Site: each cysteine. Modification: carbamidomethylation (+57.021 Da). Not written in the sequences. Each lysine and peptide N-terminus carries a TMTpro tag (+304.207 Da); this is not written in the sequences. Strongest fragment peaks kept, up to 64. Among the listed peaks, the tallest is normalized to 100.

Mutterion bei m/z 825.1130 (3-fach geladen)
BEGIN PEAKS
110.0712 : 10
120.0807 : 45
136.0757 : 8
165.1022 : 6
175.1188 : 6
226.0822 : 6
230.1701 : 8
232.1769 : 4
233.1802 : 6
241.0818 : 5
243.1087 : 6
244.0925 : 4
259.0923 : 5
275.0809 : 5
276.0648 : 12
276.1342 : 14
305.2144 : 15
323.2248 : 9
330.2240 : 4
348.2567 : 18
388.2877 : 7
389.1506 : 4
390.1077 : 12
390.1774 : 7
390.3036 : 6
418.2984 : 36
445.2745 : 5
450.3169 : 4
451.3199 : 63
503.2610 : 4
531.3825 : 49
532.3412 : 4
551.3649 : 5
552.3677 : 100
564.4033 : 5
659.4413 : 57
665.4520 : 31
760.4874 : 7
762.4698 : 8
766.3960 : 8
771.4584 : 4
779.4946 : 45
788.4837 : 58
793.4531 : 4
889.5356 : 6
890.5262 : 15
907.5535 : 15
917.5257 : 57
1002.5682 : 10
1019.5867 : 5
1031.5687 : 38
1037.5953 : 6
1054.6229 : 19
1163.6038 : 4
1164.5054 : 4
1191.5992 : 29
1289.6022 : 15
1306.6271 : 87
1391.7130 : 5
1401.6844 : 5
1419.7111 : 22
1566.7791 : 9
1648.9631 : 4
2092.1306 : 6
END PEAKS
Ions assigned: 451.3199 y1 +K; 552.3677 y2 +T; 665.4520 y3 +L; 779.4946 y4 +N; 907.5535 y5 +Q; 1054.6229 y6 +F; 418.2984 b1 +L; 531.3825 b2 +L; 659.4413 b3 +Q; 788.4837 b4 +E; 917.5257 b5 +E; 1031.5687 b6 +N; 1191.5992 b7 +C; 1306.6271 b8 +D; 1419.7111 b9 +I; 1566.7791 b10 +F; 762.4698 y4-NH3; 889.5356 y5-H2O; 890.5262 y5-NH3; 445.2745 y5-H2O^2; 1037.5953 y6-NH3; 771.4584 b4-NH3; 1289.6022 b8-NH3; 390.3036 a1; 760.4874 a4; 1163.6038 a7; 1391.7130 a9; 226.0822 int(EN-H2O); 241.0818 int(EE-H2O); 243.1087 int(QN); 244.0925 int(EN); 259.0923 int(EE); 275.0809 int(NC); 276.0648 int(CD); 276.1342 int(FQ); 389.1506 int(CDI); 390.1077 int(NCD); 390.1774 int(FQN); 503.2610 int(IFQN); 120.0807 F immonium; 305.2144 tag ion
ID: LLQEENCDIFQNLTK, 99%
Elemental formula: C96[13C]14H179N23[15N]4O34S
Precursor mass error: -0.3 ppm
Share of listed intensity explained: 86%
Bonds covered: 14 of 14
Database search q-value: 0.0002
Neutral mass: 2472.317 Da
Residues whose order the peaks leave open: none

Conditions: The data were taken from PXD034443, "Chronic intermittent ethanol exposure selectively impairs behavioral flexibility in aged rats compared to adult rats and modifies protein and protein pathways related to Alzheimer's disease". Sample source (organism): Rattus norvegicus. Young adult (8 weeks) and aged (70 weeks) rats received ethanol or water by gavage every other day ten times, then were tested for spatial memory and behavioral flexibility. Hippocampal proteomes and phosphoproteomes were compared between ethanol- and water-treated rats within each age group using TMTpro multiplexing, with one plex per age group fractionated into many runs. Conditions of this sample: material: hippocampus; time: aged (70 weeks old at start); tmt mix: ethanol gavage and water gavage rats; fraction: 17. Enzyme used for proteolysis: trypsin. Spectrometer: Q Exactive HF.